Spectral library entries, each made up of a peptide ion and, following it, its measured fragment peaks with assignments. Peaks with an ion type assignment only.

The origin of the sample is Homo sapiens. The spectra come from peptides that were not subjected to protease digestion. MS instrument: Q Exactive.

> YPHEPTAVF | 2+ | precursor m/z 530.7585
895.4285	34 = b8
877.4232	5 = b8-H2O
867.4347	17 = a8
796.3621	100 = b7
778.3512	22 = b7-H2O
768.3672	19 = a7
725.3247	6 = b6
707.3181	9 = b6-H2O
633.2988	23 = PHEPTA internal
562.2593	3 = PHEPT internal
527.2247	24 = b4
509.2133	1 = b4-H2O
499.2304	3 = a4
465.2099	2 = HEPT internal
398.1813	5 = b3
389.6800	2 = b7-H2O++
380.1713	2 = b3-H2O
369.2125	3 = PTAV internal
364.1610	16 = PHE internal
363.1660	2 = b6++
270.1455	2 = PTA internal
267.1084	15 = HE internal
265.1544	11 = y2
249.0983	2 = HE-H2O internal
239.1141	2 = HE-CO internal
235.1191	12 = PH internal
171.1129	2 = AV internal
166.0862	61 = y1
143.1177	2 = AV-CO internal
136.0755	14 = Y immonium
Probability: 0.99

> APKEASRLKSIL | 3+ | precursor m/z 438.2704
1312.7896	56 = precursor
1241.7554	100 = y11
1223.7444	3 = y11-H2O
1181.7009	12 = b11
1163.6895	3 = b11-H2O
1153.7021	39 = a11
1144.7041	41 = y10
1127.6718	8 = y10-NH3
1068.6143	10 = b10
1016.6100	19 = y9
887.5655	6 = y8
245.1855	1 = y2
226.1544	4 = PK internal
Probability: 0.99

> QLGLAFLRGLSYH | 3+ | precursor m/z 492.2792
1233.6720	78 = y11
1138.6680	22 = b11-H2O
1063.5583	100 = y9
992.5270	33 = y8
845.4625	4 = y7
651.3761	4 = b12-H2O++
588.8289	3 = y10++
423.2326	5 = y7++
406.1724	5 = y3
319.1407	5 = y2
242.1496	4 = b2
225.1231	6 = b2-NH3
224.1393	7 = b2-H2O
214.1548	12 = a2
156.0767	56 = y1
136.0758	9 = Y immonium
120.0800	8 = F immonium
Probability: 0.99

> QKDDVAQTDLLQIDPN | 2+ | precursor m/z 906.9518
1583.7856	41 = b14
1468.7610	11 = b13
1451.7369	9 = b13-NH3
1450.7522	4 = b13-H2O
1355.6676	10 = b12
1338.6566	10 = b12-NH3
1337.6691	4 = b12-H2O
1227.6179	16 = b11
1209.6010	6 = b11-H2O
1114.5319	6 = b10
1097.5204	9 = b10-NH3
1001.4489	3 = b9
984.4341	5 = b9-NH3
785.3754	4 = b7
768.3551	5 = b7-NH3
699.3752	3 = y6
657.3213	4 = b6
586.2854	9 = b5
568.2700	6 = b5-H2O
470.2623	4 = DLLQ internal
357.1764	6 = QID internal
345.1403	30 = y3
242.1504	6 = LQ internal
230.1135	100 = y2
213.0869	12 = y2-NH3
133.0607	5 = y1
Probability: 0.99